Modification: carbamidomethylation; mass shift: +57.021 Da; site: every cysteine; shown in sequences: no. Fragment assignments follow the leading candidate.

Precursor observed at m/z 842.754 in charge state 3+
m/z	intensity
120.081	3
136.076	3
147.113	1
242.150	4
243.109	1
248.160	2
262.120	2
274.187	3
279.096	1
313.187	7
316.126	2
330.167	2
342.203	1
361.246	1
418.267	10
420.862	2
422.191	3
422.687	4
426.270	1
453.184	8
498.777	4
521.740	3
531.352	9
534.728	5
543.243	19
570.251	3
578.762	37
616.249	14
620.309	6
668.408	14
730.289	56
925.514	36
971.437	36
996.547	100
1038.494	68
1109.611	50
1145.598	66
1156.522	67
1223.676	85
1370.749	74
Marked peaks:
147.113,y1 +K
248.160,y2 +T
361.246,y3 +L
418.267,y4 +G
531.352,y5 +L
668.408,y6 +H
925.514,y8 +EQ
996.547,y9 +A
498.777,y9^2
1223.676,y11 +NL
1370.749,y12 +F
316.126,b3 +[+43.0058]-SNA
453.184,b4 +H
616.249,b5 +Y
730.289,b6 +N
422.191,b7^2 +L
971.437,b8 +Q
543.243,b9^2 +N
1156.522,b10 +A
578.762,b10^2
534.728,b9-17^2
570.251,b10-17^2
242.150,int(LQ)
243.109,int(QN)
262.120,int(FN)
120.081,immonium F
136.076,immonium Y
Top candidate: [+43.0058]-SNAHYNLQNAFNLAEQHLGLTK
Estimated confidence: good, 85%
PTMs: carbamylation on the N-terminus; Elemental formula: C110H168N34O35; Monoisotopic mass: 2525.2411 Da; Share of listed intensity explained: 74%; Cleavages seen: 17 of 21; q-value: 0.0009; From protein: Spectrin beta chain, non-erythrocytic 1 (SPTBN1, Q01082); Protein positions: 228-249; Organism: Homo sapiens

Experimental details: Taxon: Homo sapiens. The proteins had been digested by trypsin. Mass spectrometer used: Q Exactive.